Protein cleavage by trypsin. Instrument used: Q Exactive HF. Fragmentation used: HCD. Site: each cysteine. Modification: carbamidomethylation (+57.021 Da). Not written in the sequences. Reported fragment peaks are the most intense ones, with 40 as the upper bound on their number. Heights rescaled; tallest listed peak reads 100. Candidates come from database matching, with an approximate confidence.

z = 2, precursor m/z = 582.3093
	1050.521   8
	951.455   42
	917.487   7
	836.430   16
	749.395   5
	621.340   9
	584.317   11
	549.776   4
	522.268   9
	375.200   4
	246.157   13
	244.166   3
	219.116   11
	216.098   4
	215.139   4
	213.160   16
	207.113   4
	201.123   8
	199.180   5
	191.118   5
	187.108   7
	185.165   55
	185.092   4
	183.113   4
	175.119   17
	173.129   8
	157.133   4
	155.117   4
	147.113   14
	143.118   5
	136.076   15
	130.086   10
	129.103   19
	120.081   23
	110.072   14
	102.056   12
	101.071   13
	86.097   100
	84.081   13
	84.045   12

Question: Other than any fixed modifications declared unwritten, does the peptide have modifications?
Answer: No modification to report.

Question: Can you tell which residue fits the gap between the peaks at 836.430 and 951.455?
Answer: Delta = 115.025; match: aspartate (D) (residue mass 115.027).

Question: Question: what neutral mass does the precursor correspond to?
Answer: In daltons, 1162.604, from (m/z − 1.00728) × 2.

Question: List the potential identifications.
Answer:
  IVDSQVFEAR 0.99

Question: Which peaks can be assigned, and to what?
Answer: {"84.045": "imm(E-H2O)", "86.097": "imm(L/I)", "101.071": "imm(Q)", "102.056": "imm(E)", "120.081": "imm(F)", "175.119": "y1", "185.165": "a2", "213.160": "b2", "216.098": "int SQ", "246.157": "y2", "375.200": "y3", "522.268": "y4", "621.340": "y5", "749.395": "y6", "836.430": "y7", "951.455": "y8", "1050.521": "y9"}

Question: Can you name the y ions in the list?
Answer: y1, y2, y3, y4, y5, y6, y7, y8 and y9.